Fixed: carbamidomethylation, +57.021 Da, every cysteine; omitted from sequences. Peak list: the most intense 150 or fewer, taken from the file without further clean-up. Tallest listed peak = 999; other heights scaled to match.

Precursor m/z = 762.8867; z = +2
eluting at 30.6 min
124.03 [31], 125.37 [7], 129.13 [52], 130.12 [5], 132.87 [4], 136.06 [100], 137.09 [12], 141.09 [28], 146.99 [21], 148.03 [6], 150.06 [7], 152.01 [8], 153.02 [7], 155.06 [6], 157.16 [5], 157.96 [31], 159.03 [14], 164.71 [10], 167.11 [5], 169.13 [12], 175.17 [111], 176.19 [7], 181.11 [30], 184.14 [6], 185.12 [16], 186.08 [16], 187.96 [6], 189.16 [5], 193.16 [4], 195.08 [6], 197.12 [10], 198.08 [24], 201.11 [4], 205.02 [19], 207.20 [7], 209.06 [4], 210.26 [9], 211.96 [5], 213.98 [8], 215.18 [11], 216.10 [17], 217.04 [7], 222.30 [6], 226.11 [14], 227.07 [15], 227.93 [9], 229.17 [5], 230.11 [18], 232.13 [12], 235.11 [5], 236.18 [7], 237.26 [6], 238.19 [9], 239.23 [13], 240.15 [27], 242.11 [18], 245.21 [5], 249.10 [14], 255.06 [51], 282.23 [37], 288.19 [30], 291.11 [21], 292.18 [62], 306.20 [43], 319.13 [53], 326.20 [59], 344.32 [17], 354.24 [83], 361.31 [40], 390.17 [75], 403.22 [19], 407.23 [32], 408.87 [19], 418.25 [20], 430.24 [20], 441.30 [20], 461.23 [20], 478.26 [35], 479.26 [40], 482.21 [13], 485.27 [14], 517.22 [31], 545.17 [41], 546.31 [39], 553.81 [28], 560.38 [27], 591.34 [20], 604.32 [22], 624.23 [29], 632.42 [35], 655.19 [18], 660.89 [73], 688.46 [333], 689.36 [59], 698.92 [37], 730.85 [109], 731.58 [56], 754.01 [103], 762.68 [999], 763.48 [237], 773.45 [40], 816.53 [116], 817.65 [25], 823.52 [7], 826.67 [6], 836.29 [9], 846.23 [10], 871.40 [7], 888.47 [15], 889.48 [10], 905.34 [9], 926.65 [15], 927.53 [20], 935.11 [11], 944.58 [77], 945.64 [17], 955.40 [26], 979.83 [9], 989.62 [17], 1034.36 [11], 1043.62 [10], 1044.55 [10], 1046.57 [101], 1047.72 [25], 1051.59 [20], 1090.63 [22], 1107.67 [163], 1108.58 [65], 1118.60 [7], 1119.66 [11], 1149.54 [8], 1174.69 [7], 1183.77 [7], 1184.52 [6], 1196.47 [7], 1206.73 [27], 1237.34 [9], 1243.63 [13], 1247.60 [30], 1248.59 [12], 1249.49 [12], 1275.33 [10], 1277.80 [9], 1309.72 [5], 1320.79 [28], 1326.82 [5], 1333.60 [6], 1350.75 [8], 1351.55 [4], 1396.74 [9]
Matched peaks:
y1: 175.17
y2: 306.20
y3: 407.23
y4: 478.26
y5: 591.34
y6: 688.46
y7: 816.53
y8: 944.58
y9: 1107.67
y10: 1206.73
y11^2: 632.42
y12: 1320.79
y12^2: 660.89
b2: 205.02
b4: 319.13
b5: 418.25
b11: 1118.60
b13: 1350.75
y2-H2O: 288.19
y4-NH3: 461.23
y8-H2O: 926.65
y8-NH3: 927.53
a4: 291.11
precursor-H2O^2: 754.01
Imm-Y: 136.06
y6 isotope: 689.36
y7 isotope: 817.65
y8 isotope: 945.64
y9 isotope: 1108.58
b13 isotope: 1351.55
Peptide: GM[Oxidation]GGVYQKPLATMR (0.99)
Chemical formula: C65H109N19O19S2; Calculated mass: 1523.7589 Da; Precursor error: -0.0 ppm; Explained intensity: 33%; Bond coverage: 12 of 13; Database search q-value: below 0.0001; Source protein: Luciferase-like domain-containing protein (MSMEI_0725, I7F6J0); Taxon: Mycolicibacterium smegmatis; Observed mass: 1523.759 Da; Order not shown by the fragments: G1-M2

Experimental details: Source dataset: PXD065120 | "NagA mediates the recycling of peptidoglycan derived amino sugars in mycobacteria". Sample from Mycolicibacterium smegmatis. Experimental condition: material: whole cells; medium: Middlebrook 7H9; time: mid-exponential phase (OD600 0.8); genotype: nagA deletion mutant. Protein digestion was performed with trypsin. The experiment used Orbitrap Fusion as its mass spectrometer. Fragments were measured at unit resolution, so match them within 0.5 m/z.